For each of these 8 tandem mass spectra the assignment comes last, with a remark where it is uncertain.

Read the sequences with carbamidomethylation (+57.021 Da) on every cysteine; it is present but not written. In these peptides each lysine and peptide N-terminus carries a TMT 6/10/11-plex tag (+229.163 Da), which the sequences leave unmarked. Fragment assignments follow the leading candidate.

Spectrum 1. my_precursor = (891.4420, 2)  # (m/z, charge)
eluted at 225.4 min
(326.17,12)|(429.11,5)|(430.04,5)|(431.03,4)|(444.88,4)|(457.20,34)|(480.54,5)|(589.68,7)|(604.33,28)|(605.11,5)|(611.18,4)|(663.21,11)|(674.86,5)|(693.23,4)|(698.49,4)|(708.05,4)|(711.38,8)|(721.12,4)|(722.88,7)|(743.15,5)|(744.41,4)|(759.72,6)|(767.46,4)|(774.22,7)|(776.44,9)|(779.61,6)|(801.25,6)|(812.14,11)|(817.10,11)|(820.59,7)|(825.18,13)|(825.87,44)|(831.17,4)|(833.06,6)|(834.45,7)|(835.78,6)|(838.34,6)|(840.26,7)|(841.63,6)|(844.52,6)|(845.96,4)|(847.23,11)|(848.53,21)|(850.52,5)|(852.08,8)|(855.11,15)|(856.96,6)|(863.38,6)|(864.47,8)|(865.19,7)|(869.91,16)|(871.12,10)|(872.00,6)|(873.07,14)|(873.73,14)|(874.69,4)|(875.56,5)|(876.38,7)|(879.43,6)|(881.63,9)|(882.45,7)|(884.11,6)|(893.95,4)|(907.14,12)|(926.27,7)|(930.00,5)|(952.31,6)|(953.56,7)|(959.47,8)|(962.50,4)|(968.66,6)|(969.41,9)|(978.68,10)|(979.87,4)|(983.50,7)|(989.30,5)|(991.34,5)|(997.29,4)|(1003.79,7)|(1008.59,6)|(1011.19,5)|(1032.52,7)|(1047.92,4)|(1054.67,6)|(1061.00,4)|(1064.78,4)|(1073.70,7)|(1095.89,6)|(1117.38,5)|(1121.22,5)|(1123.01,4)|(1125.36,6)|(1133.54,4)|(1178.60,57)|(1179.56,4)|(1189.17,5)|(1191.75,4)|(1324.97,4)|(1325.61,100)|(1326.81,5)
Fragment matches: [(457.20, "y4"), (604.33, "y5"), (875.56, "y8"), (879.43, "a6"), (907.14, "b6"), (991.34, "b7-NH3"), (1178.60, "b9"), (1179.56, "b9+i"), (1325.61, "b10")]
Proposed peptide: ESM(ox)GEQTGLFPEVL
Confidence: toss-up

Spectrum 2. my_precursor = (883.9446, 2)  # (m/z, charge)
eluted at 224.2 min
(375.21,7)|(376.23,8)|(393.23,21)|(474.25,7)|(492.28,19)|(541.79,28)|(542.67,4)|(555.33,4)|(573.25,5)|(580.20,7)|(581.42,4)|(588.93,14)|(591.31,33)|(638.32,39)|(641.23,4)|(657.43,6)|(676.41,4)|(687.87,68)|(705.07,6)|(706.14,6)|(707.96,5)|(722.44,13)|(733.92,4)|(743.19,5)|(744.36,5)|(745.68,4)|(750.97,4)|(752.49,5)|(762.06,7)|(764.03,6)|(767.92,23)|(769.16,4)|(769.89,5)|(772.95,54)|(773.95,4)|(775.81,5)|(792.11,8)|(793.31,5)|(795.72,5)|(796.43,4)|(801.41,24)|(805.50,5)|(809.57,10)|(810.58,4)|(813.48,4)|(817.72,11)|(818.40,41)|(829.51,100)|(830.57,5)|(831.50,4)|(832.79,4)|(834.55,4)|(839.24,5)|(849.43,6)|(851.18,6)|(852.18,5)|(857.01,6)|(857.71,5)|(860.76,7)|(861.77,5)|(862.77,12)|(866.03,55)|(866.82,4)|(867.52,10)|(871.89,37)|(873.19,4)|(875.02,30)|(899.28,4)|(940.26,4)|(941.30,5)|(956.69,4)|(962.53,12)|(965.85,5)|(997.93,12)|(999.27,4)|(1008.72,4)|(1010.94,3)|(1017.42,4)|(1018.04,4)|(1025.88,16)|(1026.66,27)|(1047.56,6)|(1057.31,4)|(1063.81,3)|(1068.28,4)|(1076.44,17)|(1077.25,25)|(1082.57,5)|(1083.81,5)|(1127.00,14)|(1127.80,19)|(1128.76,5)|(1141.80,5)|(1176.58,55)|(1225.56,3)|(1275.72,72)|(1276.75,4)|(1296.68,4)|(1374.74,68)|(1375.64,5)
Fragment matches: [(375.21, "y3-H2O"), (393.23, "y3"), (474.25, "y4-H2O"), (492.28, "y4"), (591.31, "y5"), (657.43, "b4"), (744.36, "b5"), (805.50, "y7"), (813.48, "b6-H2O"), (831.50, "b6"), (875.02, "precursor-H2O²⁺"), (962.53, "b7"), (1176.58, "b9"), (1225.56, "y11"), (1275.72, "b10"), (1276.75, "b10+i"), (1296.68, "y12"), (1374.74, "b11"), (1375.64, "b11+i")]
Proposed peptide: QLADSSMDVVVCTL
Confidence: near certain
Modified residues: only the fixed ones; Order not fixed by the main ion series: Q1-L2, D8-V9, C12-L14

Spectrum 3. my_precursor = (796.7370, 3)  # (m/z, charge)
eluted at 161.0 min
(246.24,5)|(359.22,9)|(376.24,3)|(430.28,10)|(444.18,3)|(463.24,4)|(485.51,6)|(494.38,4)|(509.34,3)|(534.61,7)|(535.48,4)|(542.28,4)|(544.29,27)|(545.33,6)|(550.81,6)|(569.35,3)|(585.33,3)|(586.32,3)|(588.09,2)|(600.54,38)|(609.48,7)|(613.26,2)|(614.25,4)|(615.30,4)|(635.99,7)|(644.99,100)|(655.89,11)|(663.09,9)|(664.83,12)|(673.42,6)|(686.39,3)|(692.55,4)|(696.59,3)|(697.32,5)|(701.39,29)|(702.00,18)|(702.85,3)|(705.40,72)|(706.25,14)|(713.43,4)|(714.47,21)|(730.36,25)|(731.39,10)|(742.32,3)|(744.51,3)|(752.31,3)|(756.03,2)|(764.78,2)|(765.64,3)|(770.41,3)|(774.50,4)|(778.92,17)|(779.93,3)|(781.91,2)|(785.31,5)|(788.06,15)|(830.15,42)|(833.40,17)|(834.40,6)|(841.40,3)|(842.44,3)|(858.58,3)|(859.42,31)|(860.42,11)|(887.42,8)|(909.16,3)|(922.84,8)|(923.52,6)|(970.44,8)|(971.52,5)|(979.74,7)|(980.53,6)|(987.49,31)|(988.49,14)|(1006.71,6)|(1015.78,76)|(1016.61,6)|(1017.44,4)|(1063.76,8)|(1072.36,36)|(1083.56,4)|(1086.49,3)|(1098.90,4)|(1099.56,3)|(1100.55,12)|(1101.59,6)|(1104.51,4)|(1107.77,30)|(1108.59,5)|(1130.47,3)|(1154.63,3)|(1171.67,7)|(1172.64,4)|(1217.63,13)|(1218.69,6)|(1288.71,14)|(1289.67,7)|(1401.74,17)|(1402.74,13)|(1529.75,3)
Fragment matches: [(246.24, "y2"), (359.22, "y3"), (430.28, "y4 or b2"), (544.29, "y5"), (550.81, "y10²⁺"), (586.32, "y11²⁺"), (644.99, "b10²⁺"), (673.42, "b4"), (686.39, "y13²⁺"), (701.39, "b11²⁺"), (730.36, "y7"), (731.39, "y7+i"), (830.15, "b13²⁺"), (833.40, "b5"), (834.40, "b5+i"), (841.40, "y8-H2O"), (842.44, "y8-NH3"), (858.58, "y16²⁺"), (859.42, "y8"), (860.42, "y8+i"), (887.42, "b14²⁺"), (922.84, "b15²⁺ or y17²⁺"), (970.44, "y9-NH3"), (971.52, "y9-NH3+i"), (987.49, "y9"), (988.49, "y9+i"), (1015.78, "b17²⁺"), (1072.36, "b18²⁺"), (1083.56, "y10-NH3"), (1086.49, "b8-H2O"), (1100.55, "y10"), (1101.59, "y10+i"), (1104.51, "b8"), (1107.77, "b19²⁺"), (1171.67, "y11"), (1172.64, "y11+i"), (1217.63, "b9"), (1218.69, "b9+i"), (1288.71, "b10"), (1289.67, "b10+i"), (1401.74, "b11"), (1402.74, "b11+i"), (1529.75, "b12")]
Proposed peptide: ISDQCPSSLAIQEN(deam)ANALAR
Confidence: near certain
Modified residues: deamidation on N14; Order not fixed by the main ion series: I1-Q4, P6-S7, N16-A17

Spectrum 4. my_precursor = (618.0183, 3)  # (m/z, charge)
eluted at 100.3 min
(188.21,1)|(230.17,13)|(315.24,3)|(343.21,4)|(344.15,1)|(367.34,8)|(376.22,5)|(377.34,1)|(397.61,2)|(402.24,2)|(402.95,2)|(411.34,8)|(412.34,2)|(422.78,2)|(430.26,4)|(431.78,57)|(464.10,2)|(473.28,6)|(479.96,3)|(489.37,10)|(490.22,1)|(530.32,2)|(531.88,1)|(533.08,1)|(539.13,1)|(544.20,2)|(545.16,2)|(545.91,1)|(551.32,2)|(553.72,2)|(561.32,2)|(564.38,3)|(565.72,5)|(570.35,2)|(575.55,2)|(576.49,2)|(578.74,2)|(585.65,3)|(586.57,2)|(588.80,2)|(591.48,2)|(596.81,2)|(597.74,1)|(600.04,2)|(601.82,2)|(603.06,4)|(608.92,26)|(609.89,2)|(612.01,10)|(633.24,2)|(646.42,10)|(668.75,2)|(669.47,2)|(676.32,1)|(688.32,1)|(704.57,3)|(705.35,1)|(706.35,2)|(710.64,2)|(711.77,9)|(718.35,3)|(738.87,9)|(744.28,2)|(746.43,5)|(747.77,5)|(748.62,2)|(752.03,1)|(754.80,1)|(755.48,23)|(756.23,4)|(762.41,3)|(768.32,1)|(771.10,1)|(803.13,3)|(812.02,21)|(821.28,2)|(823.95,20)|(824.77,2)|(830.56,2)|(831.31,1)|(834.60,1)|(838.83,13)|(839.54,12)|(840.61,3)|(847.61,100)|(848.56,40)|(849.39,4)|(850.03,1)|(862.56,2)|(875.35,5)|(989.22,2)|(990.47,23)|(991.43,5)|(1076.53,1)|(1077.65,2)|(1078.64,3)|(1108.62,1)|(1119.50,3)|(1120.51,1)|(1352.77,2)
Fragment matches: [(315.24, "a1"), (343.21, "b1"), (367.34, "y2²⁺"), (376.22, "y1"), (377.34, "y1+i"), (430.26, "b2"), (431.78, "y3²⁺"), (489.37, "y4²⁺"), (551.32, "b8-H2O²⁺"), (553.72, "y5²⁺"), (561.32, "b3"), (608.92, "y6-H2O²⁺"), (612.01, "precursor-H2O³⁺"), (646.42, "y7²⁺"), (711.77, "y8²⁺"), (738.87, "b9²⁺"), (746.43, "b5"), (755.48, "y9²⁺"), (875.35, "b6"), (990.47, "b7"), (991.43, "b7+i"), (1119.50, "b8"), (1120.51, "b8+i")]
Proposed peptide: ISMGQEDEKK
Confidence: near certain
Modified residues: only the fixed ones; Order not fixed by the main ion series: G4-Q5

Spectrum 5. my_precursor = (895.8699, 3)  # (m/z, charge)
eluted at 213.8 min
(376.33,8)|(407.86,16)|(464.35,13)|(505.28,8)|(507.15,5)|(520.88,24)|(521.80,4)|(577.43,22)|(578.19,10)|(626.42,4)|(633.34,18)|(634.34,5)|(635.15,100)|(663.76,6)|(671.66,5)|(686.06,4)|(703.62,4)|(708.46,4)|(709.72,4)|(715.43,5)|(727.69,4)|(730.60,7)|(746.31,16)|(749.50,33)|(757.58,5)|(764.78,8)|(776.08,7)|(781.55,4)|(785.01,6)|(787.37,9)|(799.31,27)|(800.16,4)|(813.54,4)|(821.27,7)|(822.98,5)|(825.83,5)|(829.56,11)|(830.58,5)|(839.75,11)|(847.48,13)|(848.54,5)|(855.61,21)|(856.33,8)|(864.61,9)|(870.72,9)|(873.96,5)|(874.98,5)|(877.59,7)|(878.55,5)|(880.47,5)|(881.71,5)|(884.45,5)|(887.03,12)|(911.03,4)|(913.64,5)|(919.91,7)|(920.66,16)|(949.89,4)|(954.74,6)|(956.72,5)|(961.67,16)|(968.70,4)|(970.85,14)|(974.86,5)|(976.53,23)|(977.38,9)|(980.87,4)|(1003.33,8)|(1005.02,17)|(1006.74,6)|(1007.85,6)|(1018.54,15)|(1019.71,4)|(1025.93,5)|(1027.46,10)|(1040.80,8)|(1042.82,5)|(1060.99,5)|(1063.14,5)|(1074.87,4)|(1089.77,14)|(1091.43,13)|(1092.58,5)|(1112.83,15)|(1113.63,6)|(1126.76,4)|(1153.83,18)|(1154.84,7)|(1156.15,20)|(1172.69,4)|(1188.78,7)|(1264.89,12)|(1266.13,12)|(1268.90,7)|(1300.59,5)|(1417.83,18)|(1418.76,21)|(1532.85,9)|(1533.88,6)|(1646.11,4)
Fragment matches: [(376.33, "y1"), (407.86, "b3²⁺"), (464.35, "b4²⁺"), (505.28, "y2"), (520.88, "b5²⁺"), (577.43, "b6²⁺"), (633.34, "y3"), (634.34, "y3+i"), (635.15, "b7²⁺"), (746.31, "y4"), (749.50, "b10²⁺"), (799.31, "b11²⁺"), (829.56, "y5-H2O"), (830.58, "y5-H2O+i"), (847.48, "y5"), (848.54, "y5+i"), (855.61, "b12²⁺"), (961.67, "b14-H2O²⁺"), (970.85, "b14²⁺"), (976.53, "y6"), (977.38, "y6+i"), (1027.46, "b15²⁺"), (1040.80, "b5"), (1089.77, "y7"), (1091.43, "b16²⁺"), (1153.83, "b6"), (1154.84, "b6+i"), (1156.15, "b17²⁺"), (1188.78, "y8"), (1268.90, "b7"), (1417.83, "y11"), (1532.85, "y12"), (1533.88, "y12+i")]
Proposed peptide: KVQLLLN(deam)GGDVLETLQEK
Confidence: near certain
Modified residues: deamidation on N7; Order not fixed by the main ion series: K1-Q3, G8-D10

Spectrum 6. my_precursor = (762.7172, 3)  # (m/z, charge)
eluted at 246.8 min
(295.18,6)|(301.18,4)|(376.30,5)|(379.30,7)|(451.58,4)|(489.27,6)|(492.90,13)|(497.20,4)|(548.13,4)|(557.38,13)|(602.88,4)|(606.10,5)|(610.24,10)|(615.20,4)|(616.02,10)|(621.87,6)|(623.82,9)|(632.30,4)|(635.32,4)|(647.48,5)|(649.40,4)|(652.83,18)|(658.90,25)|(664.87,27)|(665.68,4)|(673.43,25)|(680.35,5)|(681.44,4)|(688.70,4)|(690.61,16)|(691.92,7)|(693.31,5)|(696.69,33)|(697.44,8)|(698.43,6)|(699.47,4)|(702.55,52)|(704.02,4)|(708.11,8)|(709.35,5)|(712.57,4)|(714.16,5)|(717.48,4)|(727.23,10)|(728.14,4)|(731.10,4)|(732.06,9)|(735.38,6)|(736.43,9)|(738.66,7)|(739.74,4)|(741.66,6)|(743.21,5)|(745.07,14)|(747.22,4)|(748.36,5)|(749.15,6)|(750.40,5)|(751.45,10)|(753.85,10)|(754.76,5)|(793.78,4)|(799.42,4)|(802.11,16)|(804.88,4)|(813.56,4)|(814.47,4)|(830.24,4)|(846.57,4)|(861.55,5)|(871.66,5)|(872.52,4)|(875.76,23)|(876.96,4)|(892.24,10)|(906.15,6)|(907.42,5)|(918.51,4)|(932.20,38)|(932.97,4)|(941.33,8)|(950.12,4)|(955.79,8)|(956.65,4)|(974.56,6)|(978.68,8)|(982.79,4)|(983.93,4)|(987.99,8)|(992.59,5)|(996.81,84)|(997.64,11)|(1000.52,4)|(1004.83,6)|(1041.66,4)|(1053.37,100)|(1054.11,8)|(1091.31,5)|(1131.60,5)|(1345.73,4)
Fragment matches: [(295.18, "y2"), (301.18, "b1"), (497.20, "b3"), (557.38, "b9-H2O²⁺"), (610.24, "b4"), (623.82, "b10²⁺"), (673.43, "b11²⁺"), (802.11, "b13²⁺"), (875.76, "b14²⁺"), (932.20, "b15²⁺"), (941.33, "y7"), (987.99, "b16-H2O²⁺ or b16-NH3²⁺"), (996.81, "b16²⁺"), (1053.37, "b17²⁺"), (1131.60, "b9"), (1345.73, "b11")]
Proposed peptide: APVIM(ox)GSTEDVQEFLEIY
Confidence: very likely
Modified residues: oxidation on M5; Order not fixed by the main ion series: P2-V3, M5-E9, Q12-E13

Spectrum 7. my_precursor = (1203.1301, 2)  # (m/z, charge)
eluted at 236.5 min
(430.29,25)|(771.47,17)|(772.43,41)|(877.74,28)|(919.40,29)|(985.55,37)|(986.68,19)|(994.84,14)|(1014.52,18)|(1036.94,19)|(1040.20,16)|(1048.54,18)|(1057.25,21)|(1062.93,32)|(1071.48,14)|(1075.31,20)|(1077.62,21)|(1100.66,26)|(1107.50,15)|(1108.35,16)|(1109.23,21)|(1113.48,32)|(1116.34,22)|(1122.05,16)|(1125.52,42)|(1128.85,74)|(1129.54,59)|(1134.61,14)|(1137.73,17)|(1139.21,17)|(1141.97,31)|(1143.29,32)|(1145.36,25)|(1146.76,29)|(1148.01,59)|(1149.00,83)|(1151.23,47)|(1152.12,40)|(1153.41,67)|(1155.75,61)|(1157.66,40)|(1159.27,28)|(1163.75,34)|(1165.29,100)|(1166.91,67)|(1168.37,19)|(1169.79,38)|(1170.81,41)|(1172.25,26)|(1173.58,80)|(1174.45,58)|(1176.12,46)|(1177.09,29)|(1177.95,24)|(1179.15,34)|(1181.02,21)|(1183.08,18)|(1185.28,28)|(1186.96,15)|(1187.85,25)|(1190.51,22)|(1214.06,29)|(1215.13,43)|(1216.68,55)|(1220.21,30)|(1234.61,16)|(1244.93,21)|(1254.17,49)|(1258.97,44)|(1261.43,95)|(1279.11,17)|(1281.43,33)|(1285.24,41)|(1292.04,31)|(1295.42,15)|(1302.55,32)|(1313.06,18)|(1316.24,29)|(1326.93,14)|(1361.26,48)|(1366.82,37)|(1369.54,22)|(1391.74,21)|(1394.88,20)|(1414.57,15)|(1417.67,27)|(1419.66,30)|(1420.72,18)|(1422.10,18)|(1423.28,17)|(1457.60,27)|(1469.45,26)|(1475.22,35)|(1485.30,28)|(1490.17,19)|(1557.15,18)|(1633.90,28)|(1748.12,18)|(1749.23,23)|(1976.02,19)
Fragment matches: [(430.29, "y4"), (772.43, "b5"), (919.40, "b6"), (985.55, "y9"), (986.68, "y9+i"), (1100.66, "y10"), (1134.61, "b8"), (1216.68, "b9-NH3"), (1419.66, "b11"), (1420.72, "b11+i"), (1748.12, "y16"), (1749.23, "y16+i")]
Proposed peptide: VVNDDFSQVADVLVEDGVVR picked at isotope +1
Confidence: toss-up

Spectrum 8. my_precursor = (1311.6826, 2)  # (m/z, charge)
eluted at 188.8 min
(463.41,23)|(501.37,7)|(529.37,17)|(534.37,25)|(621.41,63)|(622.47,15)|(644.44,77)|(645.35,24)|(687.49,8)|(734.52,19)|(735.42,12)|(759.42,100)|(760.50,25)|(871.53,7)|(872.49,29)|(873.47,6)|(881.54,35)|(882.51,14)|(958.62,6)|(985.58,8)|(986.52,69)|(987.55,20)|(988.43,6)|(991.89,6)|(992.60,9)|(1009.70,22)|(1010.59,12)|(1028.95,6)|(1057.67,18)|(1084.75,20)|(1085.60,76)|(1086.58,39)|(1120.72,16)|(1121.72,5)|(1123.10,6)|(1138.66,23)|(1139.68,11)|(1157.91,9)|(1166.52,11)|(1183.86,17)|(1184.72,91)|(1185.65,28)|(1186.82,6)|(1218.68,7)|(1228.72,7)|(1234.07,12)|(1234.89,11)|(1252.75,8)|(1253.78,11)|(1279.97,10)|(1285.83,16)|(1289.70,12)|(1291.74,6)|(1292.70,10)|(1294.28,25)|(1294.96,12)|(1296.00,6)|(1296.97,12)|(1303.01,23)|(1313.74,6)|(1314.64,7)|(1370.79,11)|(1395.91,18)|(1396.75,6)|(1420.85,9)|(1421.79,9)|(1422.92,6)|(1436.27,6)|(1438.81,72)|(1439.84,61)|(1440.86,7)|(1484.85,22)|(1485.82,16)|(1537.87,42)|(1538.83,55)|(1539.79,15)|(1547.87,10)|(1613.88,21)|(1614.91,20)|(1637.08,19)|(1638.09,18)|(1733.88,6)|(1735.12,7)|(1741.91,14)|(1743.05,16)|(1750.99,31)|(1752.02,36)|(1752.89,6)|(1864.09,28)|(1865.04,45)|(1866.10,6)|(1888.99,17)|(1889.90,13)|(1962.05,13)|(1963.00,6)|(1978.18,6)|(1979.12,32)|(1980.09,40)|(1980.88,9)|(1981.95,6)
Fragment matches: [(463.41, "y2"), (501.37, "a3"), (529.37, "b3"), (534.37, "y3"), (621.41, "y4"), (622.47, "y4+i"), (644.44, "b4"), (645.35, "b4+i"), (734.52, "y5"), (759.42, "b5"), (760.50, "b5+i"), (872.49, "b6"), (873.47, "b6+i"), (881.54, "y6"), (882.51, "y6+i"), (958.62, "a7"), (986.52, "b7"), (987.55, "b7+i"), (992.60, "y7-NH3"), (1009.70, "y7"), (1010.59, "y7+i"), (1057.67, "a8"), (1085.60, "b8"), (1086.58, "b8+i"), (1120.72, "y8-H2O"), (1138.66, "y8"), (1139.68, "y8+i"), (1184.72, "b9"), (1185.65, "b9+i"), (1252.75, "y9"), (1291.74, "y10-H2O"), (1292.70, "y10-NH3"), (1303.01, "precursor-H2O²⁺"), (1313.74, "b10"), (1370.79, "b11"), (1438.81, "y11"), (1439.84, "y11+i"), (1484.85, "b12"), (1485.82, "b12+i"), (1537.87, "y12"), (1613.88, "b13"), (1614.91, "b13+i"), (1733.88, "y14-NH3"), (1741.91, "b14"), (1743.05, "b14+i"), (1750.99, "y14"), (1752.02, "y14+i"), (1864.09, "y15"), (1888.99, "b15"), (1889.90, "b15+i"), (1962.05, "y16-NH3"), (1963.00, "y16-NH3+i"), (1979.12, "y16"), (1980.09, "y16+i")]
Proposed peptide: LGEDN(deam)INVVEGNEQFISASK
Confidence: very likely
Modified residues: deamidation on N5; Order not fixed by the main ion series: L1-E3, S19-K20

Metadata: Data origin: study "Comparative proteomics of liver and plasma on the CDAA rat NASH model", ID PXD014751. organism=Rattus norvegicus. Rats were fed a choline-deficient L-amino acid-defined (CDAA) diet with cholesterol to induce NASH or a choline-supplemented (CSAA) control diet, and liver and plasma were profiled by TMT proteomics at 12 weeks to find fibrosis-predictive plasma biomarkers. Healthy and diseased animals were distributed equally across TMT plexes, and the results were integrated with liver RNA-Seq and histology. Sample details: strain: Han Wistar (RjHan:WI); time: 12 weeks on diet; diet: CDAA and CSAA animals mixed in one TMT plex. Digestion enzyme: trypsin. Mass spectrometer: Orbitrap Fusion Lumos. Fragmentation method: CID. Low-resolution MS/MS; allow 0.5 m/z on fragment masses.